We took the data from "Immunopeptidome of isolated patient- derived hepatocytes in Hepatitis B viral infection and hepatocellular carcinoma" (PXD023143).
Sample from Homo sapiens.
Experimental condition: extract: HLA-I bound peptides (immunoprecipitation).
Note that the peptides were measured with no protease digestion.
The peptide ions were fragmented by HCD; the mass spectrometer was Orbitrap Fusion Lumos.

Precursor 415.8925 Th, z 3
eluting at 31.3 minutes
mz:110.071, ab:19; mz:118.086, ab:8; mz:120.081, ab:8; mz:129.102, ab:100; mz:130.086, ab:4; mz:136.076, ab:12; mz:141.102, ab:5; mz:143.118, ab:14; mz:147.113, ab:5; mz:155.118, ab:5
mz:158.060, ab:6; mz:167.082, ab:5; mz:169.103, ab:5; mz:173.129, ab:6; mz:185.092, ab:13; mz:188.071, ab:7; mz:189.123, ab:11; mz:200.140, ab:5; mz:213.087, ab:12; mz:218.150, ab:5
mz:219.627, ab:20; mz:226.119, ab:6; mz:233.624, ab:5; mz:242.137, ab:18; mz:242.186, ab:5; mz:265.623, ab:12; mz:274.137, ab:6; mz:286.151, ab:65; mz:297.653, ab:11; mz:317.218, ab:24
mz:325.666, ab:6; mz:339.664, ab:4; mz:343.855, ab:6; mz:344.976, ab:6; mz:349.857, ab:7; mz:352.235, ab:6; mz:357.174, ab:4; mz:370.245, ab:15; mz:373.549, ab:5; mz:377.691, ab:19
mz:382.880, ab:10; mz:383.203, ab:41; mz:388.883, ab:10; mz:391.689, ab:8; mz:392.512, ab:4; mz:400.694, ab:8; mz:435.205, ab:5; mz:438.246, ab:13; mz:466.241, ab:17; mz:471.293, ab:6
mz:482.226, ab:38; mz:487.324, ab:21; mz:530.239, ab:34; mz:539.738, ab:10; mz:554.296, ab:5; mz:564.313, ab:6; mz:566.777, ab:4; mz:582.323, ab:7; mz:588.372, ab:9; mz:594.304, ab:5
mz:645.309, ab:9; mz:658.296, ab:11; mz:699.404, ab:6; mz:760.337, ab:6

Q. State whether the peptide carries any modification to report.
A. Yes, modified as follows: oxidation on M4.

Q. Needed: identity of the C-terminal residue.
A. V (valine).

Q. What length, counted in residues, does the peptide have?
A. Residues: 11.

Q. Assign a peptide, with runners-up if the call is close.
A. REPM[+15.9949]QTGIKAV
Confidence: very strong, 99%
Runners-up: n/a

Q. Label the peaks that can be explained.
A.
y1	118.086
y2	189.123
b4^2	265.623
b2	286.151
y3	317.218
int(GIKA)	370.245
b3	383.203
b4-CH4SO	466.241
y5	487.324
b4	530.239
y6	588.372
b5-CH4SO	594.304
b5	658.296
y7-NH3	699.404

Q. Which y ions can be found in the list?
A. y1, y2, y3, y5 and y6.

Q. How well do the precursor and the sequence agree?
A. From the calculated m/z, 415.8922, an error of +0.8 ppm follows.

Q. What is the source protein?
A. ATP synthase F(1) complex subunit alpha, mitochondrial (ATP5F1A, P25705), residues 186 to 196.

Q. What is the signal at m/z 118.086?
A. m/z 118.086 is identified as y1, representing the last residue (V), charge 1+.